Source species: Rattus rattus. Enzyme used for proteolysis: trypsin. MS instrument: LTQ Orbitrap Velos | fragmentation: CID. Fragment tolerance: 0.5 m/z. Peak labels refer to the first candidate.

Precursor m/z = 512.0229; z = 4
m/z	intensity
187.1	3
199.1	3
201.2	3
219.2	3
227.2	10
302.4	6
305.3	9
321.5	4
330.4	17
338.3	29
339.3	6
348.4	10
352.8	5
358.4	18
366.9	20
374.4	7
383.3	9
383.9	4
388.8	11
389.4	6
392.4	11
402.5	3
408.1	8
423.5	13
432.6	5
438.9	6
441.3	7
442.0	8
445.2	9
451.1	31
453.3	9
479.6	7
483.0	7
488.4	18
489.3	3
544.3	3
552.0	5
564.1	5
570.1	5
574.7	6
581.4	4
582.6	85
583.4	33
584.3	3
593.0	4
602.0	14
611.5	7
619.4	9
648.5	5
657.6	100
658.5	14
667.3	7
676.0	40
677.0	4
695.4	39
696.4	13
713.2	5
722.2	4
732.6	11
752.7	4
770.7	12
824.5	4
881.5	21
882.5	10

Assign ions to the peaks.
338.3  y(2)
453.3  y(3)
227.2  y(3)++
582.6  y(4)
695.4  y(5)
348.4  y(5)++
824.5  y(6)
881.5  y(7)
441.3  y(7)++
657.6  y(8)++
722.2  y(9)++
770.7  y(10)++
392.4  b(1)
366.9  b(4)++
611.5  b(6)++
676.0  b(7)++
488.4  b(2)-H2O
732.6  b(4) or b(8)++
583.4  y(4) 13C
696.4  y(5) 13C
882.5  y(7) 13C

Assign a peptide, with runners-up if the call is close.
[+304.2054]-SNPEK[+304.2054]GEIEDYR
Match confidence: very strong